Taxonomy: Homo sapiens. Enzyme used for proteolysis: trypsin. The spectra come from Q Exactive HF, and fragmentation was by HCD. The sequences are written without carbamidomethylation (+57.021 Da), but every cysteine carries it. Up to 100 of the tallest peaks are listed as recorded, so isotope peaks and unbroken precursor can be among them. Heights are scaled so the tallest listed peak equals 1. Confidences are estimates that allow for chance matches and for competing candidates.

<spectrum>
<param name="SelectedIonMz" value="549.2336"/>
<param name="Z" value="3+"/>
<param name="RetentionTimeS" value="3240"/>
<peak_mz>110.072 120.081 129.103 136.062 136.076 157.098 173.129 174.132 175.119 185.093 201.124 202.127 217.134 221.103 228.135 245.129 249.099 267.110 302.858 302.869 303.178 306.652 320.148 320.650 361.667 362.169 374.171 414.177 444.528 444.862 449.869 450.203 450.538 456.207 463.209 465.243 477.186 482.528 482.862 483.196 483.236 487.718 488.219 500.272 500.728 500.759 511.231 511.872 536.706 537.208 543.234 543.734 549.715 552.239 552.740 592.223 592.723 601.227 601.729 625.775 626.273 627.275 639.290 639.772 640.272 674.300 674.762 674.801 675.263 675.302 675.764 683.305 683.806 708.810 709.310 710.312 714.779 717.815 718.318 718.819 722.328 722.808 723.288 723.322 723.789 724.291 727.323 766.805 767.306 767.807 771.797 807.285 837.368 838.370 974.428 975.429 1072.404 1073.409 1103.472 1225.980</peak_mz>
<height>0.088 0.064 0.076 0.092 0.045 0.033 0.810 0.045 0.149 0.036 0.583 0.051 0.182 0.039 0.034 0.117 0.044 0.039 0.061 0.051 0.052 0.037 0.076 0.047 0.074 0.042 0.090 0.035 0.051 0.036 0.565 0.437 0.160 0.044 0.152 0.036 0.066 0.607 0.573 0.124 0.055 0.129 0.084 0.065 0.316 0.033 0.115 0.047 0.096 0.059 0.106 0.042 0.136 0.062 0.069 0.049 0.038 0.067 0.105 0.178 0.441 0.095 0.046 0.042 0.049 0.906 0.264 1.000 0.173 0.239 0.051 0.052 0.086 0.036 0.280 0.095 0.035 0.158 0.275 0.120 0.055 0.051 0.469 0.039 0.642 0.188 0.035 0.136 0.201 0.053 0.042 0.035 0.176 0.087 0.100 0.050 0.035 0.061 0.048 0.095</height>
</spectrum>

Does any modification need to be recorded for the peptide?
Yes. Modification list: phosphorylation on T8.

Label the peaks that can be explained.
mz,ion
175.119,y1 +R
303.178,y2 +Q
463.209,y3 +C
626.273,y4 +Y
807.285,y5 +T(+79.97)
1072.404,y7 +HQ
536.706,y7 2+
601.227,y8 2+ +E
674.762,y9 2+ +F
723.288,y10 2+ +P
482.528,y10 3+
766.805,y11 2+ +S
201.124,b2 +IS
709.310,y5-H3PO4
837.368,y6-H3PO4
974.428,y7-H3PO4
487.718,y7-H3PO4 2+
1103.472,y8-H3PO4
552.239,y8-H3PO4 2+
592.223,y8-H2O 2+
625.775,y9-H3PO4 2+
674.300,y10-H3PO4 2+
714.779,y10-NH3 2+
717.815,y11-H3PO4 2+
173.129,a2
543.234,parent-H2O 3+
157.098,internal SP-CO
185.093,internal SP
217.134,internal PF-CO
245.129,internal PF
249.099,internal EH-H2O
267.110,internal EH
374.171,internal PFE
414.177,internal FEH
511.231,internal PFEH
639.290,internal PFEHQ
110.072,imm H
120.081,imm F
136.076,imm Y
174.132,a2 isotope
202.127,b2 isotope
482.862,y10 3+ isotope
483.196,y10 3+ 2nd isotope
488.219,y7-H3PO4 2+ isotope
537.208,y7 2+ isotope
552.740,y8-H3PO4 2+ isotope
592.723,y8-H2O 2+ isotope
627.275,y4 isotope
674.801,y10-H3PO4 2+ isotope
675.263,y9 2+ isotope
675.302,y10-H3PO4 2+ 2nd isotope
675.764,y9 2+ 2nd isotope
710.312,y5-H3PO4 isotope
723.789,y10 2+ isotope
724.291,y10 2+ 2nd isotope
767.306,y11 2+ isotope
767.807,y11 2+ 2nd isotope
838.370,y6-H3PO4 isotope
975.429,y7-H3PO4 isotope

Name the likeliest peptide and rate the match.
ISPFEHQT(+79.97)YCQR (prob. 0.99)